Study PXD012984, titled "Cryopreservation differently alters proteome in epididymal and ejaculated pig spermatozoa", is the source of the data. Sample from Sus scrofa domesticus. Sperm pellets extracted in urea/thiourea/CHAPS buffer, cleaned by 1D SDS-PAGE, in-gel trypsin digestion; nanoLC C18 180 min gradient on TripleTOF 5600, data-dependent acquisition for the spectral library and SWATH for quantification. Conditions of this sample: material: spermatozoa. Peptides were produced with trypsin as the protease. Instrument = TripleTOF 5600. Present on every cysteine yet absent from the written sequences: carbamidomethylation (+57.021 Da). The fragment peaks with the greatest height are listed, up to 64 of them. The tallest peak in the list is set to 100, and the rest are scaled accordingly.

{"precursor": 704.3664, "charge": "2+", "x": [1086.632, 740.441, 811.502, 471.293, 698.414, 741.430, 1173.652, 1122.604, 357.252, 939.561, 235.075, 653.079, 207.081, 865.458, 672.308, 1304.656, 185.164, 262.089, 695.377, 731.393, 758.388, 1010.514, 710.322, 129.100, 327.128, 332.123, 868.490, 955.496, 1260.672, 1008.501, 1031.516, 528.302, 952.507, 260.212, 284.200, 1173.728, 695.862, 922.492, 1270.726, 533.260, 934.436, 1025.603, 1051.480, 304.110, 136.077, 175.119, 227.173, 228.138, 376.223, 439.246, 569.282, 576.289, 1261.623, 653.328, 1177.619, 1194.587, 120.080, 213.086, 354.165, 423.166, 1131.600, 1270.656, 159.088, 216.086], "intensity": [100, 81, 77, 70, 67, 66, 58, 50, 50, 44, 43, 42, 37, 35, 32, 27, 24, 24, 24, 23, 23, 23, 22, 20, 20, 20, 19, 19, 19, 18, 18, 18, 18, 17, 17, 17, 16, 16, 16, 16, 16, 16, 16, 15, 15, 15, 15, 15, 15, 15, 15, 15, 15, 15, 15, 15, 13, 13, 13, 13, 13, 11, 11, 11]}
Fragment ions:
357.25	y3+ +PLK
471.29	y4+ +N
698.41	y6+ +NL
811.50	y7+ +L
939.56	y8+ +Q
1086.63	y9+ +F
1173.65	y10+ +S
1260.67	y11+ +S
235.08	b2+ +M[+15.9949]S
710.32	b6+
1051.48	b9+ +NLN
1261.62	b11+ +PL
129.10	y1-H2O+
207.08	a2+
695.38	precursor-H2O++
695.86	precursor-NH3++
120.08	imm F
Possible peptides: {"M[+15.9949]SSFQLNLNPLK": "confident"}
Modified residues: oxidation on M1; Calculated mass: 1406.7228 Da; Precursor error: -3.2 ppm; Share of listed intensity explained: 41%; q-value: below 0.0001; Protein: Synaptophysin like 1 (SYPL1, A0A8W4FCL5); Protein positions: 89-100; Protein's organism: Sus scrofa; Measured neutral mass: 1406.718 Da; Residues the ladder does not order: N7-L8, P10-L11